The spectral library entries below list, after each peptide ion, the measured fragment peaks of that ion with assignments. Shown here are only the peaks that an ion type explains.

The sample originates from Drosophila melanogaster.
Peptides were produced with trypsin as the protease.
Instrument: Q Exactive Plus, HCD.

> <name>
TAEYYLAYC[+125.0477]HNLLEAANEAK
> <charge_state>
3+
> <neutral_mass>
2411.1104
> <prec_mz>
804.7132
                    m/z  Relative intensity [%]              Annotation
=======================================================================
                173.092                     100                      b2
                185.129                       5             internal LA
                200.140                       4                  y2-H2O
                201.087                      11             internal AE
                218.150                      23                      y2
                244.093                       4             internal NE
                249.160                       8          internal YL-CO
                265.118                      19          internal EY-CO
                277.155                       7             internal YL
                284.124                       8                  b3-H2O
                293.114                      14             internal EY
                299.139                      10          internal YY-CO
                302.135                      61                      b3
                315.130                       6            internal ANE
                327.134                      13             internal YY
                329.182                       7                  y3-H2O
                347.193                       5                      y3
                348.192                       9            internal YLA
                364.150                       8            internal AEY
                366.124                       4  internal C[+125.0477]H
                386.167                       4           internal EAAN
                437.203                       9                      a4
                438.167                       9        internal EYY-H2O
                440.219                       6            internal YYL
                447.188                       6                  b4-H2O
                456.177                      10            internal EYY
                461.236                      15                      y4
                465.199                      17                      b4
                511.256                       4           internal YYLA
                532.273                      14                      y5
                603.313                      27                      y6
                605.316                      19                  y11 2+
                610.251                       6                  b5-H2O
                628.258                       5                      b5
                714.346                       5                  y7-H2O
                719.344                      20                  y12 2+
                732.352                      34                      y7
                800.875                      37                  y13 2+
                827.881                       5              y14-NH3 2+
                836.394                      68                  y14 2+
                845.436                      31                      y8
                892.936                      60                  y15 2+
                958.526                      13                      y9
                965.959                       6              y16-NH3 2+
                974.467                      58                  y16 2+
               1056.000                      46                  y17 2+
               1072.564                      21                     y10
               1111.517                       9              y18-H2O 2+
               1120.521                      47                  y18 2+
               1156.037                       7                  y19 2+
               1156.534                      11             y19 2+ iso1
               1209.624                      20                     y11
               1437.681                      19                     y12
               1600.742                      14                     y13
               1671.781                      11                     y14
Posterior probability: 99%

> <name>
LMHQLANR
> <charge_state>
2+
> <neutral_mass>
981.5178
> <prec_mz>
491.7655
                    m/z  Relative intensity [%]              Annotation
=======================================================================
                 84.045                       8          Q-NH3 immonium
                 86.097                      19            L/I immonium
                 87.056                       4              N immonium
                101.071                       3              Q immonium
                110.072                      47              H immonium
                112.087                       7          R-NH3 immonium
                175.119                      16                      y1
                217.137                      19                      a2
                245.132                       4                      b2
                247.112                       3               b4-NH3 2+
                266.125                       7             internal HQ
                269.106                       5             internal MH
                360.199                       9                      y3
                369.704                     100                   y6 2+
                382.190                      10                      b3
                435.226                      17                   y7 2+
                473.283                      21                      y4
                483.252                       5                p-NH3 2+
                510.249                       6                      b4
                601.342                      35                      y5
                738.400                      22                      y6
Posterior probability: 99%

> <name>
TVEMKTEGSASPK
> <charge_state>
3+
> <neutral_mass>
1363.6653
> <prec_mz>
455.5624
                    m/z  Relative intensity [%]              Annotation
=======================================================================
                102.055                       3              E immonium
                104.053                       2              M immonium
                129.102                      43                  y1-H2O
                130.087                       3                  y1-NH3
                147.113                       5                      y1
                173.129                     100                      a2
                183.113                       2                  b2-H2O
                201.124                      25                      b2
                226.156                       4                  y2-H2O
                229.118                       3             internal VE
                244.166                      21                      y2
                260.143                       4             internal MK
                330.166                       2                      b3
                331.197                       3                      y3
                371.176                       2        internal EMK-H2O
                389.184                       2            internal EMK
                402.236                       2                      y4
                443.737                       3               y9-H2O 2+
                452.741                      13                   y9 2+
                518.261                      10                  y10 2+
                546.291                       8                      y6
                573.777                      44              y11-H2O 2+
                582.783                      15                  y11 2+
                632.317                       9                  y12 2+
                675.331                       7                      y7
                758.366                       4                  y8-H2O
                776.378                      22                      y8
                904.469                       7                      y9
Posterior probability: 99%

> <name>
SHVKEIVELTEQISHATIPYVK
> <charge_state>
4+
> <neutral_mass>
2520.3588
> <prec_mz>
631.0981
                    m/z  Relative intensity [%]              Annotation
=======================================================================
                185.165                      36          internal IV-CO
                197.103                       8                      a2
                197.128                       9         internal LT-H2O
                201.123                      10             internal IS
                203.103                       7          internal TE-CO
                213.160                      21             internal IV
                215.139                      13             internal LT
                225.098                      70                      b2
                228.170                       7                  y2-H2O
                229.118                      11             internal VE
                231.098                       7             internal TE
                233.128                      11          internal PY-CO
                243.134                       7             internal EI
                246.181                      24                      y2
                261.125                      18             internal PY
                324.167                      31                      b3
                347.697                      14                   b6 2+
                359.156                      11            internal TEQ
                360.192                      14            internal PYV
                397.232                      16                   b7 2+
                409.244                       7                      y3
                461.753                      28                   b8 2+
                464.767                      14                   y8 2+
                472.241                       7           internal LTEQ
                506.298                     100                      y4
                508.279                      10                   y9 2+
                518.296                      18                   b9 2+
                563.293                      18                  b5-H2O
                564.824                      12                  y10 2+
                581.304                      23                      b5
                619.849                      10              y11-H2O 2+
                620.343                      17              y11-NH3 2+
                626.595                      18                p-H2O 4+
                626.847                      16                p-NH3 4+
                628.856                      13                  y11 2+
                684.368                      16              y12-H2O 2+
                693.375                      30                  y12 2+
                694.387                      47                      b6
                720.429                      19                      y6
                743.898                      98                  y13 2+
                766.425                      10                  y20 3+
                791.471                      22                      y7
                793.458                      25                      b7
                800.441                      61                  y14 2+
                855.957                      18              y15-H2O 2+
                864.963                      53                  y15 2+
                914.494                       9                  y16 2+
                914.998                      17             y16 2+ iso1
                922.499                      26                      b8
                928.528                      16                      y8
                942.996                       7              b17-H2O 2+
                952.000                      10                  b17 2+
                999.539                      11              b18-H2O 2+
               1008.546                      10                  b18 2+
               1015.557                      30                      y9
               1128.644                      14                     y10
               1256.703                       6                     y11
Posterior probability: 99%

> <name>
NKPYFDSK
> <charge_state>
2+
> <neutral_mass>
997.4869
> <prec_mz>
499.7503
                    m/z  Relative intensity [%]              Annotation
=======================================================================
                 70.066                      14              P immonium
                 84.081                      24          K-NH3 immonium
                 87.056                       7                      a1
                101.108                       2              K immonium
                129.102                     100                  y1-H2O
                130.086                       7                  y1-NH3
                136.076                      14              Y immonium
                147.113                      17                      y1
                225.135                       6                  b2-H2O
                226.119                      38                  b2-NH3
                234.145                      35                      y2
                243.146                      14                      b2
                349.171                       6                      y3
                491.235                       3                p-NH3 2+
                496.240                       6                      y4
                523.220                      19           internal PYFD
                610.251                       3          internal PYFDS
                659.304                       5                      y5
                738.344                       5                  y6-H2O
                748.333                       3                  b6-NH3
                756.357                      89                      y6
Posterior probability: 99%